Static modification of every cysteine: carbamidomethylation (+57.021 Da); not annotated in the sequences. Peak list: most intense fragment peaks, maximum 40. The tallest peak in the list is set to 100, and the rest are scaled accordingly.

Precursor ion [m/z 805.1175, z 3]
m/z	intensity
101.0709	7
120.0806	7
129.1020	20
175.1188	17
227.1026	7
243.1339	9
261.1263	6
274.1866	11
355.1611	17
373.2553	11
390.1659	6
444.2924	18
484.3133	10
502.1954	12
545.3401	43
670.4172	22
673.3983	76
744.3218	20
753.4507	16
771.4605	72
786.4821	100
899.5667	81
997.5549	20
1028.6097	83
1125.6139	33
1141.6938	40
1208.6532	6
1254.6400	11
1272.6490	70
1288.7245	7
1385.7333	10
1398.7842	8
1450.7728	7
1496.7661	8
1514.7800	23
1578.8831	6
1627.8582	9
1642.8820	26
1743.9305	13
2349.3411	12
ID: KILESVTPEQM[Oxidation]LEILQTAVVR
Confidence: 0.99
Chemical formula: C106H185N27O34S
Monoisotopic mass: 2412.3298 Da
Bonds covered: 15 of 20
Measured neutral mass: 2412.331 Da
Residues whose order the peaks leave open: K1-E4, S5-V6, P8-E9
Fragment matches:
175.1188: y1 +R
274.1866: y2 +V
373.2553: y3 +V
444.2924: y4 +A
545.3401: y5 +T
673.3983: y6 +Q
786.4821: y7 +L
899.5667: y8 +I
1028.6097: y9 +E
1141.6938: y10 +L
1288.7245: y11 +M[Oxidation]
1642.8820: y14 +PEQ
1743.9305: y15 +T
484.3133: b4
670.4172: b6 +SV
771.4605: b7 +T
997.5549: b9 +PE
1125.6139: b10 +Q
1272.6490: b11 +M[Oxidation]
1385.7333: b12 +L
1514.7800: b13 +E
1627.8582: b14 +I
1398.7842: y12-H2O
1578.8831: y14-CH4SO
753.4507: b7-H2O
1208.6532: b11-CH4SO
1254.6400: b11-H2O
1450.7728: b13-CH4SO
1496.7661: b13-H2O
227.1026: internal PE
243.1339: internal LE
261.1263: internal M[Oxidation]L
355.1611: internal PEQ
390.1659: internal M[Oxidation]LE
502.1954: internal PEQM[Oxidation]
744.3218: internal PEQM[Oxidation]LE
101.0709: imm Q

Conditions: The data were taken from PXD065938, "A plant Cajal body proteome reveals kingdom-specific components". Biological source: Nicotiana benthamiana. Sample conditions: material: leaf nuclear fractions and isolated Cajal bodies; extract: fluorescence-activated sorted nuclei and particles, crosslink reversed; method: label-free, Orbitrap Exploris 480, top20 HCD; pooled peak list. Peptides were produced with trypsin as the protease. These are deconvoluted peaks, so an ion of higher charge, the precursor included, can appear at its 1+ m/z.